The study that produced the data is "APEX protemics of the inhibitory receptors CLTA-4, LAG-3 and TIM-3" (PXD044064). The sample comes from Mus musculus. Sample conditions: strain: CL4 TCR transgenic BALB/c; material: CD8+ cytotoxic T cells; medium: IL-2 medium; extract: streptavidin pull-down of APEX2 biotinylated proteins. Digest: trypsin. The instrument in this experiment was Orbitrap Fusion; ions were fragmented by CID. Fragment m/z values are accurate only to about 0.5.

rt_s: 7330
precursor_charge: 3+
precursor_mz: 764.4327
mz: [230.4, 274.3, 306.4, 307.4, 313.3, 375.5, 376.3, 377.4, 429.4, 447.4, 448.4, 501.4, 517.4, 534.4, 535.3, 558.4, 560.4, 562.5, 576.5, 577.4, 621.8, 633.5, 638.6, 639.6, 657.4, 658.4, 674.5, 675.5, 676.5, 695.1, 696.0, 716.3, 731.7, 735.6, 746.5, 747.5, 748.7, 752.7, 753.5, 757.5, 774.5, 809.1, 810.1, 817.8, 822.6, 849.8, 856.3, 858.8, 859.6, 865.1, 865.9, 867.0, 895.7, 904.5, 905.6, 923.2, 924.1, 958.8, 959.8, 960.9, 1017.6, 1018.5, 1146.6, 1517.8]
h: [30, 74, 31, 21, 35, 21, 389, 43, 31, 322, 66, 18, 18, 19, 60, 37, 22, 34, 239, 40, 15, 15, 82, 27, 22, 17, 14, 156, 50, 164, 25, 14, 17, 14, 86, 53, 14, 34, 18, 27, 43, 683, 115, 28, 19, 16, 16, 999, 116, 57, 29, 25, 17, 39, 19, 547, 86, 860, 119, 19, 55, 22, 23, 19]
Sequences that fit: {"[TMT6plex]-EDLAVFIEELEVVEAK[TMT6plex]": "99%"}
Chemical formula: C99[13C]8H173N19[15N]2O33
Mass error: +2.1 ppm
Matched intensity: 78%
Cleavages seen: 12 of 15
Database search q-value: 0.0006
Source protein: DNA topoisomerase 2-alpha (Top2a, Q01320)
Taxon: Mus musculus
Residues whose order the peaks leave open: E1-A4
Peaks accounted for: 376.3 (y1) | 447.4 (y2) | 576.5 (y3) | 675.5 (y4) | 774.5 (y5) | 817.8 (y12++) | 757.5 (b5) | 904.5 (b6) | 1017.6 (b7) | 1146.6 (b8) | 638.6 (b9++) | 695.1 (b10++) | 1517.8 (b11) | 809.1 (b12++) | 858.8 (b13++) | 923.2 (b14++) | 958.8 (b15++) | 429.4 (y2-H2O) | 558.4 (y3-H2O) | 657.4 (y4-H2O) | 377.4 (y1 M+1) | 448.4 (y2 M+1) | 577.4 (y3 M+1) | 676.5 (y4 M+1) | 905.6 (b6 M+1) | 1018.5 (b7 M+1)